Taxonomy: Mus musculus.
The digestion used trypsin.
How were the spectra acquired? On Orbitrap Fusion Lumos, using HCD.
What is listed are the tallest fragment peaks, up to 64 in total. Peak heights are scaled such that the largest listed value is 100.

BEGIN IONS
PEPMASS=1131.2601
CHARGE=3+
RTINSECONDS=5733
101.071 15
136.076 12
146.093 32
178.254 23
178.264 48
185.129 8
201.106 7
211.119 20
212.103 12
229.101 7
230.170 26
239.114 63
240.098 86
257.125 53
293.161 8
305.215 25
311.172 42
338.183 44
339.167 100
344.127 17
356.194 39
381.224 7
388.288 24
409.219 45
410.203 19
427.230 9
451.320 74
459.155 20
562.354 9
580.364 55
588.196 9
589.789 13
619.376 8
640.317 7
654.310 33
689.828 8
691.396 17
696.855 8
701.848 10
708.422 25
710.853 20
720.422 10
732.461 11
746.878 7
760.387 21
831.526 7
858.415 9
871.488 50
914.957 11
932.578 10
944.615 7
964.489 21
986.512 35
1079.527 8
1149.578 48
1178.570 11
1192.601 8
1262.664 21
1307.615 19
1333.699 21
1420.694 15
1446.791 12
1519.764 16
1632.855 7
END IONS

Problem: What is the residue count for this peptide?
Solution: It contains 24 residues.

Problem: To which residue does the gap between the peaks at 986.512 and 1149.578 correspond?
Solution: The gap equals 163.066 and corresponds to tyrosine (Y), which has a residue mass of 163.063.

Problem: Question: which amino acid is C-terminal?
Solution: K (lysine).

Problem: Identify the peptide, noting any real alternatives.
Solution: QQVAPMDDETGK[TMTpro]ELVLALYDYQEK[TMTpro]
Confidence: 0.99
Could also be: none close

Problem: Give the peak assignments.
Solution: 451.320 = y1 +K[TMTpro], 580.364 = y2 +E, 708.422 = y3 +Q, 871.488 = y4 +Y, 986.512 = y5 +D, 1149.578 = y6 +Y, 1262.664 = y7 +L, 1333.699 = y8 +A, 1446.791 = y9 +L, 257.125 = b2 +QQ, 356.194 = b3 +V, 427.230 = b4 +A, 562.354 = y2-18, 691.396 = y3-17, 239.114 = b2-18, 240.098 = b2-17, 338.183 = b3-18, 339.167 = b3-17, 409.219 = b4-18, 410.203 = b4-17, 858.415 = b13-18^2, 914.957 = b14-18^2, 964.489 = b15-18^2, 101.071 = a1, 185.129 = internal-LA, 201.106 = internal-PM-28, 229.101 = internal-PM, 344.127 = internal-PMD, 459.155 = internal-PMDD, 588.196 = internal-PMDDE, 619.376 = internal-GK[TMTpro]E, 720.422 = internal-ETGK[TMTpro], 732.461 = internal-GK[TMTpro]EL, 136.076 = imm. Y, 305.215 = whole tag